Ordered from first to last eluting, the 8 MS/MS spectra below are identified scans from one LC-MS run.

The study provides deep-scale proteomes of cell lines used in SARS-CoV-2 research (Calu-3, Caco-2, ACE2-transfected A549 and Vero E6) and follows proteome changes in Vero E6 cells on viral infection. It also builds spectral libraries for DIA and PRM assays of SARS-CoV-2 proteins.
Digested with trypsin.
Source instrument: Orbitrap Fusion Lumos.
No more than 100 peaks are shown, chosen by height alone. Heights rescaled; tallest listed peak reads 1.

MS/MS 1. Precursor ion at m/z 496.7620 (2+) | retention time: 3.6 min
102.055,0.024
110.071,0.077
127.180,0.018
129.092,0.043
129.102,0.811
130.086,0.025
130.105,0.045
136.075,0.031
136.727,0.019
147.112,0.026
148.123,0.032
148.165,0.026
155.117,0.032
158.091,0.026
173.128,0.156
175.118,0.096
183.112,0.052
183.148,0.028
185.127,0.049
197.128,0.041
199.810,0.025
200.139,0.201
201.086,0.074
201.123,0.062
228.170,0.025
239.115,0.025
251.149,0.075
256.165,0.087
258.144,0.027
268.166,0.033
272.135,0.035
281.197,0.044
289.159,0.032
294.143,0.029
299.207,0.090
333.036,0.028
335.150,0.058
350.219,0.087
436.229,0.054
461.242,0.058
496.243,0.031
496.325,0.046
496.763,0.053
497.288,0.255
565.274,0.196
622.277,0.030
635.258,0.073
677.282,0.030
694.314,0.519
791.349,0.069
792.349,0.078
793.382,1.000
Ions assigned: y1 +R at 175.118, y2 +N at 289.159, y3 +F at 436.229, y4 +E at 565.274, y5 +E at 694.314, y6 +V at 793.382, y7^2+ +K at 461.242, b2 +AK at 200.139, b3 +V at 299.207, y1-NH3 at 158.091, y2-NH3 at 272.135, y5-NH3 at 677.282, b2-NH3 at 183.112, b3-H2O at 281.197, precursor^2+ at 496.763, internal KV at 228.170, imm E at 102.055
Ranking:
1. AKVEEFNR [0.99]
Chemical formula: C43H69N13O14
Explained intensity: 49%

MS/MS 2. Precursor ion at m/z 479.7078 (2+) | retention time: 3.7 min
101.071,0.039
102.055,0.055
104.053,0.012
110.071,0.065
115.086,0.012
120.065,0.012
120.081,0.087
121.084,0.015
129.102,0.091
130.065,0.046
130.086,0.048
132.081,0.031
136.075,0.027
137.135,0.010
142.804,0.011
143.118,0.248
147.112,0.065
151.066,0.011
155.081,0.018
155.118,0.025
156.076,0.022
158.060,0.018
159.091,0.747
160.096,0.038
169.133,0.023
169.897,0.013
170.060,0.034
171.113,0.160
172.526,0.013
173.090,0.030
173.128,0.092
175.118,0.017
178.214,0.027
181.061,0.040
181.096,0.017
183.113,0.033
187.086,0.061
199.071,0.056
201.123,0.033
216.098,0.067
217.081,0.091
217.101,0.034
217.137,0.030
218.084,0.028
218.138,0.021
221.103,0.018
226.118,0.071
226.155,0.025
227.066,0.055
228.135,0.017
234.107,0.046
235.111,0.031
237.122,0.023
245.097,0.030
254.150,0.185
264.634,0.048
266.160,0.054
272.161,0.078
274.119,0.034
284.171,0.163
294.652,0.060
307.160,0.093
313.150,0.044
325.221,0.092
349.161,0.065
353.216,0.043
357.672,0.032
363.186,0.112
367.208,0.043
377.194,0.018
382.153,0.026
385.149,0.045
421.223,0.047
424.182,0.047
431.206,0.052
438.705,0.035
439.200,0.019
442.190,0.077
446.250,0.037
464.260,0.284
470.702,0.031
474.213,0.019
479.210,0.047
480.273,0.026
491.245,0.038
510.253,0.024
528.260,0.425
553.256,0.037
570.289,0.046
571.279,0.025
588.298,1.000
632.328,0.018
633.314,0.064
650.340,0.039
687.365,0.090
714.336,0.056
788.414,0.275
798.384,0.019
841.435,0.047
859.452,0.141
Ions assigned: y1 +K at 147.112, y2 +H at 284.171, y3 +M(+15.99) at 431.206, y4 +P at 528.260, y4^2+ at 264.634, y5 +W at 714.336, y5^2+ at 357.672, y1-H2O at 129.102, y1-NH3 at 130.086, y2-H2O at 266.160, y3-CH4SO at 367.208, y4-CH4SO at 464.260, y5-CH4SO at 650.340, y5-NH3^2+ at 349.161, b2-H2O at 227.066, a1 at 102.055, a2 at 217.081, precursor-H2O^2+ at 470.702, internal PM(+15.99)H at 382.153, imm M at 104.053, imm H at 110.071, imm W at 159.091, imm W M+1 at 160.096, a2 M+1 at 218.084
Ranking:
1. EDWPM(+15.99)HK [0.98]
Chemical formula: C42H59N11O13S
Explained intensity: 36%

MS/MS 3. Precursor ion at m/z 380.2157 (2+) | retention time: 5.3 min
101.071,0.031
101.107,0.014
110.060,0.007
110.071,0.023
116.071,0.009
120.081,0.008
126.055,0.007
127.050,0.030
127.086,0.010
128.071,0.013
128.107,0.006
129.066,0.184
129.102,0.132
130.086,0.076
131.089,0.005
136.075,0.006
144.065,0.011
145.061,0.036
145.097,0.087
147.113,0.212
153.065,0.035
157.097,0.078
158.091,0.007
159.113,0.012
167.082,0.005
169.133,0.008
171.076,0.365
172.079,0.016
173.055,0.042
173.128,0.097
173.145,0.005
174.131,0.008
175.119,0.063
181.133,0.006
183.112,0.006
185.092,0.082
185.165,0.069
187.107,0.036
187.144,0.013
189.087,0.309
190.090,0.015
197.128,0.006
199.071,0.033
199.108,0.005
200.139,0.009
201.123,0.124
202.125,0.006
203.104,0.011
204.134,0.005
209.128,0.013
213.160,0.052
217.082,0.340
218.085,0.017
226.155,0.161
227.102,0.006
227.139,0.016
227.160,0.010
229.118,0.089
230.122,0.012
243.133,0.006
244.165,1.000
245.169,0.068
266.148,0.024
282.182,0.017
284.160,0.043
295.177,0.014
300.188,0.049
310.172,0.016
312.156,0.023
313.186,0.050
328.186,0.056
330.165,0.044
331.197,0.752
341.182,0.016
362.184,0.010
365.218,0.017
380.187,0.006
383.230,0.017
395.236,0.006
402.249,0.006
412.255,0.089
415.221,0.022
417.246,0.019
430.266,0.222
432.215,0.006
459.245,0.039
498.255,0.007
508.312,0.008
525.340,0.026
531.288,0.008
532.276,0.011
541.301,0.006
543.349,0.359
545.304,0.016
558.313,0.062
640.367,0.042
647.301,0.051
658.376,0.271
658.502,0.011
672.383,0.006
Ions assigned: y1 +K at 147.113, y2 +P at 244.165, y3 +S at 331.197, y4 +V at 430.266, y5 +L at 543.349, y6 +D at 658.376, b2 +TD at 217.082, b3 +L at 330.165, y1-H2O at 129.102, y1-NH3 at 130.086, y2-H2O at 226.155, y2-NH3 at 227.139, y3-H2O at 313.186, y4-H2O at 412.255, y5-H2O at 525.340, y6-H2O at 640.367, b2-H2O at 199.071, b3-H2O at 312.156, b5-H2O at 498.255, a2 at 189.087, internal SP-CO at 157.097, internal VS-CO at 159.113, internal SP-H2O at 167.082, internal SP at 185.092, internal LV-CO at 185.165, internal VS at 187.107, internal DL-CO at 201.123, internal LV at 213.160, internal DL at 229.118, internal VSP-H2O at 266.148, internal VSP at 284.160, internal DLV at 328.186, internal DLVS at 415.221, imm K at 101.107, y1-NH3 M+1 at 131.089, a2 M+1 at 190.090, internal DL-CO M+1 at 202.125, b2 M+1 at 218.085, y2-H2O M+1 at 227.160, internal DL M+1 at 230.122, y2 M+1 at 245.169
Ranking:
1. TDLVSPK [0.99]
Chemical formula: C33H58N8O12
Explained intensity: 76%

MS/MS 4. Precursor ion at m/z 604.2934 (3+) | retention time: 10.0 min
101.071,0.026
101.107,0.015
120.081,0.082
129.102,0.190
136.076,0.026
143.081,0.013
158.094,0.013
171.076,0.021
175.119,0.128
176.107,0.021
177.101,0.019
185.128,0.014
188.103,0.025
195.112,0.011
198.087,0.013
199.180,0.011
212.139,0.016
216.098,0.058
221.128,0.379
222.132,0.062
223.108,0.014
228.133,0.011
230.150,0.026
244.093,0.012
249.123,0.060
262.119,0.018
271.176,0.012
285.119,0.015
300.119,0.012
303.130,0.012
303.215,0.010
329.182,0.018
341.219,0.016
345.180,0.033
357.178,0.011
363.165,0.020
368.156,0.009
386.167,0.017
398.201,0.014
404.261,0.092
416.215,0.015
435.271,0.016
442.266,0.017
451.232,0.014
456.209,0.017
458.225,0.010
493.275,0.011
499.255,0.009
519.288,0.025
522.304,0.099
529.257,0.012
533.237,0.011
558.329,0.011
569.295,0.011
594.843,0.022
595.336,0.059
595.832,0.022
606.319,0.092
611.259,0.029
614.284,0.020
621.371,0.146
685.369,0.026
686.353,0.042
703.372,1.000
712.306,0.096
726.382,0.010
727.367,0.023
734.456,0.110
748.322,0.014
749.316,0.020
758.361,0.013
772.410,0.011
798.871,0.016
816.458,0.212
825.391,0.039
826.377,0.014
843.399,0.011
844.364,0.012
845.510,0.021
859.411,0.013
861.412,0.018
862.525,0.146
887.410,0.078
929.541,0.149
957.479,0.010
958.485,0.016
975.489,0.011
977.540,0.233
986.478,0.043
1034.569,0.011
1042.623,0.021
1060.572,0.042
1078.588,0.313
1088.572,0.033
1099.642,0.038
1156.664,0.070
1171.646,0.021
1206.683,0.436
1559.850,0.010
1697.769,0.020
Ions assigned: y1 +R at 175.119, y3 +FE at 451.232, y4 +C(+57.02) at 611.259, y5 +T at 712.306, y6 +I at 825.391, y12^2+ at 798.871, y13 +T at 1697.769, b6 at 758.361, b7 +E at 887.410, b8 +V at 986.478, y1-NH3 at 158.094, a7 at 859.411, a8 at 958.485, imm F at 120.081
Ranking:
1. LTEREEEVITC(+57.02)FER [0.90]
Chemical formula: C76H123N21O28S
Explained intensity: 11%

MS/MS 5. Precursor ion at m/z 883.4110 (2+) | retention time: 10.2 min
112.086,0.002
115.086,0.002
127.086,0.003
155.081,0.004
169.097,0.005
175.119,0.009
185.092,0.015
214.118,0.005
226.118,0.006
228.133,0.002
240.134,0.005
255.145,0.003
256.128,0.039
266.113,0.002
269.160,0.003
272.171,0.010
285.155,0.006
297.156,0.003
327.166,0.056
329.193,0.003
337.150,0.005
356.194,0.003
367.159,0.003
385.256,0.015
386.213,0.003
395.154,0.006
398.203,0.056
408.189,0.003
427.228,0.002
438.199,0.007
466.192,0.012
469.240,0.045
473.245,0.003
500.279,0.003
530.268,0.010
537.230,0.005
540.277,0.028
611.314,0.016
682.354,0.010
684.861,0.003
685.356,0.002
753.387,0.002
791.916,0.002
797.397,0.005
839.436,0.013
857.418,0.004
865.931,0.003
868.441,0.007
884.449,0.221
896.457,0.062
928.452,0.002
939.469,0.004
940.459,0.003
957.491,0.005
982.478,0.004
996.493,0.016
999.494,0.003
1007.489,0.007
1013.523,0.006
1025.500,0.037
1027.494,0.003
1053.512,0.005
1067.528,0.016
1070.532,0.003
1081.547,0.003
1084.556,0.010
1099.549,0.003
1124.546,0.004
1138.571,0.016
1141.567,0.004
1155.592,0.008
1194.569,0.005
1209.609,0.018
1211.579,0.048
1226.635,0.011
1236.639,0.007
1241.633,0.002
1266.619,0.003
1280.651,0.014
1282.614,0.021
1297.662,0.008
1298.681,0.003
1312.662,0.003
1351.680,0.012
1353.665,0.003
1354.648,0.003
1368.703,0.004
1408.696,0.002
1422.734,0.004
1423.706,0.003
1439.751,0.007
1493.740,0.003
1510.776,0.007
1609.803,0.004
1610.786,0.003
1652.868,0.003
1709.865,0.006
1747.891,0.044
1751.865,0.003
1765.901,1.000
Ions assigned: y1 +R at 175.119, y2 +P at 272.171, y3 +L at 385.256, y4 +D at 500.279, y7 +PNQ at 839.436, y8 +G at 896.457, y9 +E at 1025.500, y10 +W at 1211.579, y11 +A at 1282.614, y12 +A at 1353.665, y2-NH3 at 255.145, y5-NH3 at 611.314, y9-H2O at 1007.489, b4-H2O at 395.154, b5-H2O at 466.192, b6-H2O at 537.230, imm R-NH3 at 112.086
Ranking:
1. EEGPAAWEGPNQDLPR [0.90]
Chemical formula: C76H112N22O27
Explained intensity: 13%

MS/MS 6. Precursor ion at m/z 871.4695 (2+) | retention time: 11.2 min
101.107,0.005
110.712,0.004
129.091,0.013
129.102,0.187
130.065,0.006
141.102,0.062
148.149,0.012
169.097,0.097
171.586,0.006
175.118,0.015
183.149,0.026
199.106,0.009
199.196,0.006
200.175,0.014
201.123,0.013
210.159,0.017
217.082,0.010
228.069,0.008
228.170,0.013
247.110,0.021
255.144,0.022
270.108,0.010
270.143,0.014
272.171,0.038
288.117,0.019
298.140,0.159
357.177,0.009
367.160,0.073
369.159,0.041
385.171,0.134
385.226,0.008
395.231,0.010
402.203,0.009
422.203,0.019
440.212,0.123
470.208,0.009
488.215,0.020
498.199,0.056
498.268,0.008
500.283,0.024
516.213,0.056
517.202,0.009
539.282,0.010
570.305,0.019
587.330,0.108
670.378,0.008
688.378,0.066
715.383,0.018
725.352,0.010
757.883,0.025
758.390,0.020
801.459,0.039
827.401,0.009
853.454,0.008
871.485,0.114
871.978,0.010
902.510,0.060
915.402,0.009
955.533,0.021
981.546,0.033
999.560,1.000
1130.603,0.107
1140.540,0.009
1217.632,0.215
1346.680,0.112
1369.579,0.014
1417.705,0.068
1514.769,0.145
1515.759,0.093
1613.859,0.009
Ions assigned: y1 +R at 175.118, y2 +P at 272.171, y5 +PAF at 587.330, y6 +T at 688.378, y7 +L at 801.459, y8 +T at 902.510, y9 +P at 999.560, y9^2+ at 500.283, y10 +M at 1130.603, y11 +S at 1217.632, y12 +E at 1346.680, y13 +A at 1417.705, y14 +P at 1514.769, y14^2+ at 757.883, b2 +KV at 228.170, y2-NH3 at 255.144, y5-NH3 at 570.305, y9-H2O at 981.546, b2-H2O at 210.159, a1 at 101.107, a2 at 200.175, internal PA-CO at 141.102, internal PA at 169.097, internal PT at 199.106, internal ES at 217.082, internal AES-H2O at 270.108, internal TPA at 270.143, internal AES at 288.117, internal PAE at 298.140, internal PAES at 385.171, internal PAESM at 516.213, y14^2+ M+1 at 758.390, y14 M+1 at 1515.759
Ranking:
1. KVPAESMPTLTPAFPR [0.99]
Chemical formula: C79H128N20O22S
Explained intensity: 75%

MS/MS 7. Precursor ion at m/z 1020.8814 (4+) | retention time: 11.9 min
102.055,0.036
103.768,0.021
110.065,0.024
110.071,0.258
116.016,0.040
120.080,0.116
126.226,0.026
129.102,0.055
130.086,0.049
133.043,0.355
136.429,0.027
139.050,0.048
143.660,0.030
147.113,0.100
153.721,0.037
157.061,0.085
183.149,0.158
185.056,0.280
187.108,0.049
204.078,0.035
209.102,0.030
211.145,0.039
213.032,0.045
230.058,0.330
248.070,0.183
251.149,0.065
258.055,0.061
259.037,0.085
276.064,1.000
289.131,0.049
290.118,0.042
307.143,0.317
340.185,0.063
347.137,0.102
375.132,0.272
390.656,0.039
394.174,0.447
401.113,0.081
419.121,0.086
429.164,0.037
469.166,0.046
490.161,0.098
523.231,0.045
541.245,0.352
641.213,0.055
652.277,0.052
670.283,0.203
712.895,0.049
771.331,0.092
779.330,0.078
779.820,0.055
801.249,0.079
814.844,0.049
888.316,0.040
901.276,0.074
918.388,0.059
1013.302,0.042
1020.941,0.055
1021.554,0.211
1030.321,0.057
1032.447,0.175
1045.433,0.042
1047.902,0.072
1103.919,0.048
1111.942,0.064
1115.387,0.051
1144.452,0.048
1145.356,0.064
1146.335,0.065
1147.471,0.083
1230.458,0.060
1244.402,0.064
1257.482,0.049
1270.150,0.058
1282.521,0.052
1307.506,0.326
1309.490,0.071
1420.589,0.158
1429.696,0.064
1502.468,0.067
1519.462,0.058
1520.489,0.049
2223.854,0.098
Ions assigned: y1 +K at 147.113, y2 +C(+57.02) at 307.143, y3 +S at 394.174, y4 +F at 541.245, y5 +E at 670.283, y6 +T at 771.331, y7 +F at 918.388, y8 +N at 1032.447, y9 +D at 1147.471, y10 +C(+57.02) at 1307.506, y11 +L at 1420.589, y12^2+ +H at 779.330, y13^2+ +A at 814.844, y18^2+ at 1111.942, b2 +C(+57.02)D at 276.064, b3 +V at 375.132, b4 +D at 490.161, b13 at 1519.462, y1-H2O at 129.102, y1-NH3 at 130.086, y2-H2O at 289.131, y2-NH3 at 290.118, y4-H2O at 523.231, y5-H2O at 652.277, b2-H2O at 258.055, b13-NH3 at 1502.468, a1 at 133.043, a2 at 248.070, a3 at 347.137, internal PI-CO at 183.149, internal AH at 209.102, internal PI at 211.145, internal HL at 251.149, internal EPI at 340.185, internal EEC(+57.02)-H2O at 401.113, internal EEC(+57.02) at 419.121, internal SDEP at 429.164, internal HSDE at 469.166, imm E at 102.055, imm H at 110.071, imm F at 120.080
Ranking:
1. C(+57.02)DVDNDC(+57.02)GDHSDEPIEEC(+57.02)MSSAHLC(+57.02)DNFTEFSC(+57.02)K [0.99]
Chemical formula: C161H238N46O67S6
Explained intensity: 68%

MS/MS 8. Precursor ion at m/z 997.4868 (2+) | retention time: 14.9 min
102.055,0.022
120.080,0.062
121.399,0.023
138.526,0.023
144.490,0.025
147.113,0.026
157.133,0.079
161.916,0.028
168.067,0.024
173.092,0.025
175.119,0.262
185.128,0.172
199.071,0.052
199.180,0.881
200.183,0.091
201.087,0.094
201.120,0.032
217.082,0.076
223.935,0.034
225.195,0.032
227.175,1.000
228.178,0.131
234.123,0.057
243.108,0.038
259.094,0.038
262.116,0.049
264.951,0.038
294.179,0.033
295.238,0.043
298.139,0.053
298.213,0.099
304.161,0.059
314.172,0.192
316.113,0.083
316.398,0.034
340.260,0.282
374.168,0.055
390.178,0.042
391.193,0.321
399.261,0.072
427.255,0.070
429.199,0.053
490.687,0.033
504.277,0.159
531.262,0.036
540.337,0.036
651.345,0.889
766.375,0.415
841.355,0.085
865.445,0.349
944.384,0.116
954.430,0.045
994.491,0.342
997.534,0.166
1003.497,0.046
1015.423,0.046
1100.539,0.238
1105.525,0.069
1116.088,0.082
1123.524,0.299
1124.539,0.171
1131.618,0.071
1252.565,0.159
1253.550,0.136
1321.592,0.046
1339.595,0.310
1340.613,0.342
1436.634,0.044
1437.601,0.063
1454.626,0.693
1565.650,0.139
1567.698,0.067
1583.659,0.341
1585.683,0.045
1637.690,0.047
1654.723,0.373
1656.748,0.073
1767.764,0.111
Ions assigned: y1 +R at 175.119, y2 +E at 304.161, y3 +S at 391.193, y4 +L at 504.277, y5 +F at 651.345, y6 +D at 766.375, y7 +V at 865.445, y8 +E at 994.491, y9 +E at 1123.524, y10 +E at 1252.565, y11 +S at 1339.595, y12 +D at 1454.626, y13 +E at 1583.659, y14 +A at 1654.723, y15 +L at 1767.764, b2 +LL at 227.175, b3 +L at 340.260, b5 +AE at 540.337, y3-NH3 at 374.168, y9-H2O at 1105.525, y11-H2O at 1321.592, y12-H2O at 1436.634, y12-NH3 at 1437.601, y13-H2O at 1565.650, y14-NH3 at 1637.690, a2 at 199.180, internal LA-CO at 157.133, internal AE-CO at 173.092, internal LA at 185.128, internal SE-H2O at 199.071, internal AE at 201.087, internal SE at 217.082, internal EE at 259.094, internal LLA at 298.213, internal LAE at 314.172, internal AED at 316.113, internal LLAE at 427.255, internal LAED at 429.199, imm E at 102.055, imm F at 120.080, a2 M+1 at 200.183, b2 M+1 at 228.178
Ranking:
1. LLLAEDSEEEVDFLSER [0.99]
Chemical formula: C86H136N20O34
Explained intensity: 78%